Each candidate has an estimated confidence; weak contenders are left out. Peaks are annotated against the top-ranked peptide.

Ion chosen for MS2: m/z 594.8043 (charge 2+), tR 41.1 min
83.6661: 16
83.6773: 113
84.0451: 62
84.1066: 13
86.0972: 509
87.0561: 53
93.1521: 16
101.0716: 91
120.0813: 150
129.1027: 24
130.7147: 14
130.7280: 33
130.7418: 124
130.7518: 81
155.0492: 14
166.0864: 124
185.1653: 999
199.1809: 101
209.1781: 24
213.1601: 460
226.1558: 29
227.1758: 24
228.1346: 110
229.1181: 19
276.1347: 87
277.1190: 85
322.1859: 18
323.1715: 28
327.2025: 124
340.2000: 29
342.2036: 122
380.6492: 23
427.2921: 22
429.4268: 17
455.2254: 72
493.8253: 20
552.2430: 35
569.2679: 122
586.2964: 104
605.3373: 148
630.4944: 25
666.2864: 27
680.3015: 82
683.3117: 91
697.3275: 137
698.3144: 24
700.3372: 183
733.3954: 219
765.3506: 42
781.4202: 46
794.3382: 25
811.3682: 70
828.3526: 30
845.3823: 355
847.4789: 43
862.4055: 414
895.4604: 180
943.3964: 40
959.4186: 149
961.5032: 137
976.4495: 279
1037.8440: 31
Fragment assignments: 84.0451 -> Imm-Q-NH3; 86.0972 -> Imm-L/I; 87.0561 -> Imm-N; 101.0716 -> Imm-Q; 120.0813 -> Imm-F; 166.0864 -> y1; 185.1653 -> a2; 213.1601 -> b2; 226.1558 -> internal PK; 228.1346 -> internal IN; 276.1347 -> y2-H2O; 277.1190 -> y2-NH3; 327.2025 -> b3; 340.2000 -> internal NPK; 455.2254 -> internal NPKD; 569.2679 -> internal PKDNN; 586.2964 -> precursor-NH3++; 697.3275 -> internal PKDNNQ; 765.3506 -> y6; 781.4202 -> b7; 845.3823 -> y7-NH3; 862.4055 -> y7; 895.4604 -> b8; 959.4186 -> y8-NH3; 976.4495 -> y8
Hits:
1. VINPKDNNQF: 99%
Modifications: none | Chemical formula: C52H81N15O17 | Calculated mass: 1187.5935 Da | Bond coverage: 6 of 9 | Protein: Coatomer subunit beta' (COPB2, P35606) | Protein positions: 149-158 | Precursor neutral mass: 1187.594 Da | Order not shown by the fragments: V1-I2, K5-N7

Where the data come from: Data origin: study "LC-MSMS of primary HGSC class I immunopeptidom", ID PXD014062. The material is from Homo sapiens. Experimental condition: material: ovarian tumor tissue; clinical group: high-grade serous ovarian carcinoma; extract: MHC class I immunoprecipitated peptides (W6/32). The peptides were measured without protease digestion. Spectra from Q Exactive HF.